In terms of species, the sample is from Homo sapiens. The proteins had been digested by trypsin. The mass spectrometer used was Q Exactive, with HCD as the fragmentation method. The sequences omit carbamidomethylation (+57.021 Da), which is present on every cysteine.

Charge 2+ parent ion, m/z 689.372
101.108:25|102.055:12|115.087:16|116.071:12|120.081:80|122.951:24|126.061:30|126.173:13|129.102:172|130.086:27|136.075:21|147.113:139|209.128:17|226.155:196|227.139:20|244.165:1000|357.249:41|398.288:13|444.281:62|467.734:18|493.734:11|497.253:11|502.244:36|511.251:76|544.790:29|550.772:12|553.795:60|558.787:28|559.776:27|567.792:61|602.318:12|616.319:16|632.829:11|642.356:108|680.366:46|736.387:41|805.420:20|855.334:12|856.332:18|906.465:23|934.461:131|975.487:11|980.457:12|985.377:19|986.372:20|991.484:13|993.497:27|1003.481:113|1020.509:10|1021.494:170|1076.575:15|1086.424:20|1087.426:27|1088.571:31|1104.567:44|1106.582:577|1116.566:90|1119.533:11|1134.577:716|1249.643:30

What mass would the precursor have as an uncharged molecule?
With 1.00728 as the proton mass, (m/z − 1.00728) × 2 = 1376.729 Da.

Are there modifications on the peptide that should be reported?
No modification to report.

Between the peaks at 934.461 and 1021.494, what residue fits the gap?
Measured gap 87.033 versus residue mass 87.032: a match to serine (S).

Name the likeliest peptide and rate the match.
IKREDYESLPK, almost certain

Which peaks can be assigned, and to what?
244.17 y2, 1134.58 b9, 1106.58 a9, 226.16 y2-H2O, 129.10 y1-H2O, 1021.49 b8, 147.11 y1, 934.46 b7, 1003.48 b8-H2O, 642.36 b5, 1116.57 b9-H2O, 511.25 b8++, 444.28 y4, 567.79 b9++, 680.37 p-H2O++, 736.39 y6, 357.25 y3, 502.24 b8-H2O++, 558.79 b9-H2O++, 130.09 y1-NH3, 559.78 y9-H2O++, 993.50 a8, 101.11 imm. K, 906.47 a7, 136.08 imm. Y, 227.14 y2-NH3, 805.42 b6, 467.73 b7++, 616.32 b10++, 398.29 b3, 980.46 y8, 102.06 imm. E, 1119.53 y9-NH3, 632.83 y10++

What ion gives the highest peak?
m/z 244.165 is y2: the last 2 residues (PK), charge 1+.